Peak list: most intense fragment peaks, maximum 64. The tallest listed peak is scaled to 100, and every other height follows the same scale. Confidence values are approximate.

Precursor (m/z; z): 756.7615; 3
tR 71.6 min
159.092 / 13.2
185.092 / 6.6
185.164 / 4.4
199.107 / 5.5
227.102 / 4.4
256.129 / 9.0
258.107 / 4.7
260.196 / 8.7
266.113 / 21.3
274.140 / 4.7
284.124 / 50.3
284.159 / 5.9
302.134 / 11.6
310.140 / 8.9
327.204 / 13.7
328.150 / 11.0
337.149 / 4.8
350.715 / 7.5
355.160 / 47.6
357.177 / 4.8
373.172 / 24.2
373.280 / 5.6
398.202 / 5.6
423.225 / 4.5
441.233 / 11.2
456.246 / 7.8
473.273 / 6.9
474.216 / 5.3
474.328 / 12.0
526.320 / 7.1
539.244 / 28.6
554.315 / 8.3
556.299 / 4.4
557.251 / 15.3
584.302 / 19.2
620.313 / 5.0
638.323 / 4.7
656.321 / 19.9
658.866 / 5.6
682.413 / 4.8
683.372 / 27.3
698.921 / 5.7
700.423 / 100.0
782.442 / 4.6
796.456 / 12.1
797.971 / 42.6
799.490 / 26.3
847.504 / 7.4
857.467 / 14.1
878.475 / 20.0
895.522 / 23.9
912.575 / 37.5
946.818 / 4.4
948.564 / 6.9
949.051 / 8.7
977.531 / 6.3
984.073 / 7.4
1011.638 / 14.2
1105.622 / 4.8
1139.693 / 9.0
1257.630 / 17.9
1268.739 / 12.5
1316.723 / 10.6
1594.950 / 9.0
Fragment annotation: 260.196 [y2 +LK]; 373.280 [y3 +L]; 474.328 [y4 +T]; 700.423 [y6 +PE]; 350.715 [y6²⁺]; 799.490 [y7 +V]; 912.575 [y8 +L]; 1011.638 [y9 +V]; 1139.693 [y10 +Q]; 1268.739 [y11 +E]; 698.921 [y12²⁺ +K]; 1594.950 [y14 +PT]; 797.971 [y14²⁺]; 847.504 [y15²⁺ +V]; 984.073 [y18²⁺ +ATT]; 302.134 [b3 +(ac)-AST]; 373.172 [b4 +A]; 474.216 [b5 +T]; 1257.630 [b12]; 682.413 [y6-H2O]; 284.124 [b3-H2O]; 355.160 [b4-H2O]; 557.251 [b6-H2O]; 656.321 [b7-H2O]; 620.313 [b12-H2O²⁺]; 274.140 [a3]; 199.107 [internal PT]; 227.102 [internal PE]; 258.107 [internal EQ]; 310.140 [internal PET-H2O]; 327.204 [internal PTK]; 328.150 [internal PET]; 357.177 [internal EQV]; 441.233 [internal PETL]; 456.246 [internal PTKE]; 554.315 [internal PETLL]; 584.302 [internal PTKEQ]; 683.372 [internal PTKEQV]
Candidate: (ac)-ASTATTVPTKEQVLVPETLLK
Assignment confidence: secure
Mods: acetylation on the N-terminus; Molecular formula: C101H174N24O34; Precursor error: +0.1 ppm; Bonds covered: 15 of 20; Neutral mass: 2267.263 Da; Residues whose order the peaks leave open: A1-T3, P8-T9, P16-E17, L20-K21

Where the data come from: The sample under study is from Aspergillus brasiliensis CBS 101740. The protease used was trypsin. Note that the instrument was Q Exactive HF.